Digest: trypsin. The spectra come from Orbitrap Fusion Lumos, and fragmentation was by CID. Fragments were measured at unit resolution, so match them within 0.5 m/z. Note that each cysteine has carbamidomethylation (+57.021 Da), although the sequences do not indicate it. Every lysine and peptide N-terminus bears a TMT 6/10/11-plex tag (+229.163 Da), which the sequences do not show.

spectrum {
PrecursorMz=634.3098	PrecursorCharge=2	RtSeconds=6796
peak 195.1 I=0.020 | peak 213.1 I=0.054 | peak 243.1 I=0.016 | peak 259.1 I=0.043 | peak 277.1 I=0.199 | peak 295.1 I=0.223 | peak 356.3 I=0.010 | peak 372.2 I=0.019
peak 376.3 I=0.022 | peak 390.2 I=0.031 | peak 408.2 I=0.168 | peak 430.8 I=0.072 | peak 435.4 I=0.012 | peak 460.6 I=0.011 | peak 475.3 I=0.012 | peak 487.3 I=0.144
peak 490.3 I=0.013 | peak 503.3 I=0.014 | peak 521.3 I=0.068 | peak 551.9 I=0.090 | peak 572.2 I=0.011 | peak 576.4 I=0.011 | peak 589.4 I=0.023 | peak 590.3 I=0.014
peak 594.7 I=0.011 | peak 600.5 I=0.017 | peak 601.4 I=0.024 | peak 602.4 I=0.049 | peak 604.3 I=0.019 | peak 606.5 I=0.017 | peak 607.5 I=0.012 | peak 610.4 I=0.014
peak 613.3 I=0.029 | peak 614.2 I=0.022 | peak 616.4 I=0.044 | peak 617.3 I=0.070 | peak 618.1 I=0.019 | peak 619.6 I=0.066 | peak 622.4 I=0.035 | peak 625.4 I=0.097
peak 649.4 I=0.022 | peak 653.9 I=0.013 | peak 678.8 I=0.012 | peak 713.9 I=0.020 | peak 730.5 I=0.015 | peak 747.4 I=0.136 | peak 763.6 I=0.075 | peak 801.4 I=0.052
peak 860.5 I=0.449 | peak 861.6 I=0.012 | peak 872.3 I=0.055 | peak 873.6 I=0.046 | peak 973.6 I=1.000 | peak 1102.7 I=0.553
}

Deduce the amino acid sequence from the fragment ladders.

The neutral mass calculated from the precursor m/z 634.3098 and charge 2+ is 1266.605 Da.

From a start of water plus a proton (19.018), the y ions read from the C-terminal end:
y2 295.1: +276.1 = perhaps E + F, or E + M(+15.99), or L/I + Y (order unknown)
y3 408.2: +113.1 = L/I
y4 521.3: +113.1 = L/I
y5 649.4: +128.1 = Q
Step from the last y ion to MH+: 618.2 = a gap (residues unknown)

Starting from a proton (1.007), the b series reads from the N-terminus:
b? 619.6: +618.6 = a gap (residues unknown)
b? 747.4: +127.8 = Q
b? 860.5: +113.1 = L/I
b? 973.6: +113.1 = L/I
b? 1102.7: +129.1 = E
Mass difference, last b ion to MH+ minus H2O: 146.9 = perhaps F, or M(+15.99)

Reading, N- to C-terminus: [gap 618.6]QLLE[gap 146.9] (unresolved stretches are given as masses). Any L could be I.

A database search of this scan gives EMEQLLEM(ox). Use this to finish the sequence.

- (tmt)-EME: calculated 618.289, observed 618.6
- M(ox): calculated 147.035, observed 146.9
The peptide's calculated mass is 1266.604 Da.

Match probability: 0.99
Annotated peaks: 295.1 (y(2)+); 408.2 (y(3)+); 521.3 (y(4)+); 649.4 (y(5)+); 619.6 (b(3)+); 747.4 (b(4)+); 860.5 (b(5)+); 973.6 (b(6)+); 1102.7 (b(7)+); 277.1 (y(2)-H2O+); 390.2 (y(3)-H2O+); 601.4 (b(3)-H2O+); 625.4 (precursor-H2O++); 861.6 (b(5)+ isotope)